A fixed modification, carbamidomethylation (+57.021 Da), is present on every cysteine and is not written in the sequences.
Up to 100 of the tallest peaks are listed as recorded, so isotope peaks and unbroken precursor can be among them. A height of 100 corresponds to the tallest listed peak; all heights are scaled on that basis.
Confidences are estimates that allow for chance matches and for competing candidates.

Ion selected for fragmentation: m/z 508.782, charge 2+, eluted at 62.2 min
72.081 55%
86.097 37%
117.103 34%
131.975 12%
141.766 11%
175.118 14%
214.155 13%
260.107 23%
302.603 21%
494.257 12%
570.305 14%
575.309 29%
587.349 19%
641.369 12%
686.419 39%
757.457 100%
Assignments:
175.12,y1 +R
587.35,y5
686.42,y6 +V
757.46,y7 +A
260.11,b2 +VC
72.08,imm V
86.10,imm L/I
Putative IDs:
- VCAVDIALR, 0.99
Theoretical neutral mass: 1015.5485 Da
Cleavages seen: 4 of 8
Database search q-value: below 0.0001
Order not shown by the fragments: V1-C2, D5-L8

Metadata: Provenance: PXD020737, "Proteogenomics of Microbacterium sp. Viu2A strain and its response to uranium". The sample derives from Microbacterium sp. Protein cleavage by trypsin. Mass spectrometer: Q Exactive HF.